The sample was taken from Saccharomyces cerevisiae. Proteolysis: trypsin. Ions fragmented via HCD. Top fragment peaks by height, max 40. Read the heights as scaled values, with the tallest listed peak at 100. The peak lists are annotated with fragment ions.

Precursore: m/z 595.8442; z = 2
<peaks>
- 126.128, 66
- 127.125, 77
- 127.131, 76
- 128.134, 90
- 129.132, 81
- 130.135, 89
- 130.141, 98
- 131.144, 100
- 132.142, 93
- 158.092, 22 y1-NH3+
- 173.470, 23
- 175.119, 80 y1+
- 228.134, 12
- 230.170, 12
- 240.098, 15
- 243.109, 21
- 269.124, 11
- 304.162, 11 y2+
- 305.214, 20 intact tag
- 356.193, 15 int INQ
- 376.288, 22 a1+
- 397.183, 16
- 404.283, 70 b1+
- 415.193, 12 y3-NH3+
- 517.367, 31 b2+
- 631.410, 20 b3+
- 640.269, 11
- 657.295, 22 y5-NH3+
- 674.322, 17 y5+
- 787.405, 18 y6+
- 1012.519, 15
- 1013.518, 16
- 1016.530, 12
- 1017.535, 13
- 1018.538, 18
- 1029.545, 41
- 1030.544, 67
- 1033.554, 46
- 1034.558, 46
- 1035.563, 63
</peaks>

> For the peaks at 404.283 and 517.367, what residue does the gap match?
The difference is 113.084, which corresponds to leucine or isoleucine (L/I), residue mass 113.084.

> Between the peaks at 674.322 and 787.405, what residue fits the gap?
The peaks are 113.083 apart, matching leucine or isoleucine (L/I) with residue mass 113.084.

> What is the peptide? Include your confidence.
(itraq8)-VINQQER
Match confidence: confident

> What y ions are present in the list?
y1, y2, y5 and y6.

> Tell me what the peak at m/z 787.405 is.
That peak, m/z 787.405, is y6+: the last 6 residues (INQQER), charge 1+.

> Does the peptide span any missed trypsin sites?
None.

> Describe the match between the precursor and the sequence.
The calculated m/z comes out at 595.8434, for an error of +1.4 ppm.